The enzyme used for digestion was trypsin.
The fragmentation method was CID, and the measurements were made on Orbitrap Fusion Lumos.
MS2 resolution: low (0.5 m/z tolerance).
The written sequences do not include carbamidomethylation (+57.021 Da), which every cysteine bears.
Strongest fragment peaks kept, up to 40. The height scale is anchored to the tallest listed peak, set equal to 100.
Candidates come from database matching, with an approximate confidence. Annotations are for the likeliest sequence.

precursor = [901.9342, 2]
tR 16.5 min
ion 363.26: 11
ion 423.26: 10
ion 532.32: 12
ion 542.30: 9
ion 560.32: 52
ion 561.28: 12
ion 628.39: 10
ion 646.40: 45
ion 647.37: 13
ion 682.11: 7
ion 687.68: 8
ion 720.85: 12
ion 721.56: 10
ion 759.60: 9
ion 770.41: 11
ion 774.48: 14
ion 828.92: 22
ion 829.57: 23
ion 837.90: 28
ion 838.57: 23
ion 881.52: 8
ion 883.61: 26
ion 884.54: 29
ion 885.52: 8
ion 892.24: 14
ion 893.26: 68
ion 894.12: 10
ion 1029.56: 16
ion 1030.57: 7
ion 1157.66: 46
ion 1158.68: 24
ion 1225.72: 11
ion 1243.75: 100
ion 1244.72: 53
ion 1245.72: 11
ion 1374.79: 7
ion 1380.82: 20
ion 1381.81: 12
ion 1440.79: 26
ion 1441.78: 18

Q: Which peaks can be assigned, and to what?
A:
363.26: y3
423.26: b4
532.32: a5 or y5-17
542.30: b5-18
560.32: b5
561.28: b5 isotope
628.39: y6-18
646.40: y6
647.37: y6 isotope
682.11: y12-18^2
759.60: y13^2
770.41: b7
774.48: y7
881.52: b8-17
893.26: prec-18^2
1029.56: b9
1030.57: b9 isotope
1157.66: b10
1158.68: b10 isotope
1225.72: y11-18
1243.75: y11
1244.72: y11 isotope
1380.82: y12
1381.81: y12 isotope
1440.79: b13
1441.78: b13 isotope

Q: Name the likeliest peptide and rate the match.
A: PGMHHPIQMKPADSEK (very strong, 99%)

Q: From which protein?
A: CUGBP Elav-like family member 1 (CELF1, Q92879), residues 86 to 101 (other genes whose proteins hold it: 1).